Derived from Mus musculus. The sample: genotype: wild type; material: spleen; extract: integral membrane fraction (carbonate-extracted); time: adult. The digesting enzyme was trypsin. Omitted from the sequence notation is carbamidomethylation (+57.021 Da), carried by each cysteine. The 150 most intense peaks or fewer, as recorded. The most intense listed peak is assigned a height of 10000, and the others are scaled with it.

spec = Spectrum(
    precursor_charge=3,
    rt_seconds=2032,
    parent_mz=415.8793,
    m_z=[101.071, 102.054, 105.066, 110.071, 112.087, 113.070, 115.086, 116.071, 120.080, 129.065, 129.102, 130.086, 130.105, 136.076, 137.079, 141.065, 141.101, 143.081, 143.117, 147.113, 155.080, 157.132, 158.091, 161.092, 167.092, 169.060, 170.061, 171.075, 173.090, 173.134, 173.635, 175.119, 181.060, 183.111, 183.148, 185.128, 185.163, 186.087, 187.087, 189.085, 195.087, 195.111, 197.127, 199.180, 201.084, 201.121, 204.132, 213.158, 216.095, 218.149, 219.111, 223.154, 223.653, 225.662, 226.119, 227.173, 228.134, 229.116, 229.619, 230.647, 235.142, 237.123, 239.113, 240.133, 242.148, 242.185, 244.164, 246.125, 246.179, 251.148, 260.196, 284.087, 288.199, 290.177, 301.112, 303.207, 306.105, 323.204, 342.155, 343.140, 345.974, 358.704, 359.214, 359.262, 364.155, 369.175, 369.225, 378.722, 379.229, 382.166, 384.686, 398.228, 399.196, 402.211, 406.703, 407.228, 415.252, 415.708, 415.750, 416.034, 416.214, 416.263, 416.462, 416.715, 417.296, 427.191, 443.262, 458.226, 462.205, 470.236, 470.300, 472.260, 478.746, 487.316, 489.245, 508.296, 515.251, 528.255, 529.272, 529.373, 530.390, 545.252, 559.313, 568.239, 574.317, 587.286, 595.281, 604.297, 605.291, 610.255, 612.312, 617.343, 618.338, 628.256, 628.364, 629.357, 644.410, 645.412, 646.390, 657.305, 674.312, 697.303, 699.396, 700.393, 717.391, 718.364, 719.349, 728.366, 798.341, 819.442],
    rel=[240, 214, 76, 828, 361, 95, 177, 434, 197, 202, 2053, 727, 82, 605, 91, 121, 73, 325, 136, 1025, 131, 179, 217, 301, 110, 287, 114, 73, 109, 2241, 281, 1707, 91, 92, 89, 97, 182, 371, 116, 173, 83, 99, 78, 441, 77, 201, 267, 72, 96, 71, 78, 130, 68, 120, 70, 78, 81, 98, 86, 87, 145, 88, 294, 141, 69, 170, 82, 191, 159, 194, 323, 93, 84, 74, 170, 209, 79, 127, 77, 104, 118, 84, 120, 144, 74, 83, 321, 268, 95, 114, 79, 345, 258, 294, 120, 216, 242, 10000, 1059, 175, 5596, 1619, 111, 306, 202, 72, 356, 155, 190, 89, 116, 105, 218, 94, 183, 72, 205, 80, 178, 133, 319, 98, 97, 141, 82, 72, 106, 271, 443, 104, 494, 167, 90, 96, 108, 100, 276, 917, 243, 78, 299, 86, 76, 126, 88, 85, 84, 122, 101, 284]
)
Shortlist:
1. STTHSNMQVIK (99%)
Theoretical neutral mass: 1244.6183 Da | Intensity explained: 15% | Bonds covered: 8 of 10 | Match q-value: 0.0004 | Residues the ladder does not order: S1-T2, S5-N6
Fragment ions:
  129.102 y1-H2O
  147.113 y1
  110.071 immonium H
  130.086 y1-NH3
  260.196 y2
  161.092 a2
  819.442 y7
  399.196 a4
  101.071 immonium Q
  478.746 y8++
  529.272 y9++
  189.085 b2
  242.185 y2-H2O
  359.262 y3
  470.300 y4-NH3
  610.255 b6-H2O
  628.256 b6
  487.316 y4
  470.236 y8-NH3++
  130.105 y1-H2O iso1
  244.164 y4++
  171.075 b2-H2O
  427.191 b4